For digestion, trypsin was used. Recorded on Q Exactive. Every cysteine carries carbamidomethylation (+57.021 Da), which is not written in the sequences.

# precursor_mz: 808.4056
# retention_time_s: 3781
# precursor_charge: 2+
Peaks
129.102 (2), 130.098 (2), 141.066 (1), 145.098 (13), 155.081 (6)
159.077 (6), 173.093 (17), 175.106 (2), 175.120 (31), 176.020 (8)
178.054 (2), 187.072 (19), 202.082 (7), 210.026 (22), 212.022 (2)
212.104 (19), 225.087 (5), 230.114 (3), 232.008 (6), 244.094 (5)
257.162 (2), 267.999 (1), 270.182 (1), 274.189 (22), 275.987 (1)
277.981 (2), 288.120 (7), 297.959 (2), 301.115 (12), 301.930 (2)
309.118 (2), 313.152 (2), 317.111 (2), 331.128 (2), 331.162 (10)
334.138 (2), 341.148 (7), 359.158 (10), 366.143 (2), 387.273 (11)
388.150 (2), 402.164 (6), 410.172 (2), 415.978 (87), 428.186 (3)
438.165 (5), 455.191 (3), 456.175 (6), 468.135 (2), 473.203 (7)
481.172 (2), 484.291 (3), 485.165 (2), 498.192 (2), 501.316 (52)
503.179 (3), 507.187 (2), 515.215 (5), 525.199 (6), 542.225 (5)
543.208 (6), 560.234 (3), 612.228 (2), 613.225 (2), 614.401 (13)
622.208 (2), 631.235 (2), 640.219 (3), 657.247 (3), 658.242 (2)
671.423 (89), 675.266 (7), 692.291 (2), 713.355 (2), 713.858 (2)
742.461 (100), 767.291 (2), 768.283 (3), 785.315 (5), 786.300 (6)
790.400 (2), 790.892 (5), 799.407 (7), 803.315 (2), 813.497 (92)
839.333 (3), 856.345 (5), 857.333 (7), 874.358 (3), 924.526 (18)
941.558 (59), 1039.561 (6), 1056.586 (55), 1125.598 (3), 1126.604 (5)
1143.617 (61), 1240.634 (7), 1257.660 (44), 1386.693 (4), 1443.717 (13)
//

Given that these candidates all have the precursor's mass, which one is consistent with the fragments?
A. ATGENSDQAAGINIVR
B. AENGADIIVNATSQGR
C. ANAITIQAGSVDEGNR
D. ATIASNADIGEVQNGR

(A)
Count of matched b and y ions: 22 for A, 1 for B, 1 for C and 3 for D.

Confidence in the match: 0.99
Fragment ions:
int TG-H2O	141.066
a2	145.098
b2-H2O	155.081
int TG	159.077
b2	173.093
y1	175.120
int GE	187.072
int NS	202.082
b3-H2O	212.104
b3	230.114
int EN	244.094
y2-NH3	257.162
y2	274.189
int TGE	288.120
int GEN	301.115
int NSD	317.111
int ENS	331.128
a4	331.162
b4-H2O	341.148
b4	359.158
y3	387.273
int GENS	388.150
int TGEN	402.164
b5-H2O	455.191
b5-NH3	456.175
b5	473.203
y4-NH3	484.291
y4	501.316
b6-H2O	542.225
b6-NH3	543.208
b6	560.234
y5	614.401
b7-H2O	657.247
y6	671.423
b7	675.266
y14-H2O(2+)	713.355
y14-NH3(2+)	713.858
y7	742.461
b8-H2O	785.315
b8-NH3	786.300
parent-H2O(2+)	799.407
b8	803.315
y8	813.497
b9-H2O	856.345
b9-NH3	857.333
b9	874.358
y9-NH3	924.526
y9	941.558
y10-NH3	1039.561
y10	1056.586
y11-H2O	1125.598
y11	1143.617
y12-NH3	1240.634
y12	1257.660
y13	1386.693
y14	1443.717